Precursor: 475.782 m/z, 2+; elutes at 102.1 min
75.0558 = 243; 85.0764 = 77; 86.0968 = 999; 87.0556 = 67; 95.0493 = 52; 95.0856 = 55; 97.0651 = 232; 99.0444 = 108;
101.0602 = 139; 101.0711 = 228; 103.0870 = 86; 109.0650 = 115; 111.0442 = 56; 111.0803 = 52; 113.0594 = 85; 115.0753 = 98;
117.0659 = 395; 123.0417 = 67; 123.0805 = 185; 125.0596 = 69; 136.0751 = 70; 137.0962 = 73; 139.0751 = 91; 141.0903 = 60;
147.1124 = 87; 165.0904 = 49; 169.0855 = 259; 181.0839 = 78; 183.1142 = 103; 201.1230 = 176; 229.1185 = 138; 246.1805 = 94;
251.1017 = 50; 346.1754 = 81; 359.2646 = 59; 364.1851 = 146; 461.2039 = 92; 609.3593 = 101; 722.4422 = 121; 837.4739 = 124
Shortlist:
- LDLSYLVK [high]
Theoretical neutral mass: 949.5484 Da; Matched intensity: 40%; Cleavages seen: 6 of 7; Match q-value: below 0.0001; Source protein: Uncharacterized protein (CHLRE_01g004000v5, A0A2K3E4X3); Position in protein: 142-149; Taxon: Chlamydomonas reinhardtii; Order taken from the database: S4-Y5
Ion assignments:
75.0558 = 243 <?>; 85.0764 = 77 <?>; 86.0968 = 999 <immonium L/I>; 87.0556 = 67 <?>; 95.0493 = 52 <?>; 95.0856 = 55 <?>; 97.0651 = 232 <?>; 99.0444 = 108 <?>;
101.0602 = 139 <?>; 101.0711 = 228 <?>; 103.0870 = 86 <?>; 109.0650 = 115 <?>; 111.0442 = 56 <?>; 111.0803 = 52 <?>; 113.0594 = 85 <?>; 115.0753 = 98 <?>;
117.0659 = 395 <?>; 123.0417 = 67 <?>; 123.0805 = 185 <?>; 125.0596 = 69 <?>; 136.0751 = 70 <immonium Y>; 137.0962 = 73 <?>; 139.0751 = 91 <?>; 141.0903 = 60 <?>;
147.1124 = 87 <y1>; 165.0904 = 49 <?>; 169.0855 = 259 <?>; 181.0839 = 78 <?>; 183.1142 = 103 <?>; 201.1230 = 176 <a2>; 229.1185 = 138 <b2>; 246.1805 = 94 <y2>;
251.1017 = 50 <?>; 346.1754 = 81 <internal-LSY-H2O>; 359.2646 = 59 <y3>; 364.1851 = 146 <internal-LSY>; 461.2039 = 92 <?>; 609.3593 = 101 <y5>; 722.4422 = 121 <y6>; 837.4739 = 124 <y7>

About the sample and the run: The specimen is from Chlamydomonas reinhardtii. Sample conditions: material: soluble secretome of mating gametes; extract: SDS-PAGE gel slice, tryptic digest. Proteolysis was carried out with trypsin. MS used: Orbitrap Fusion.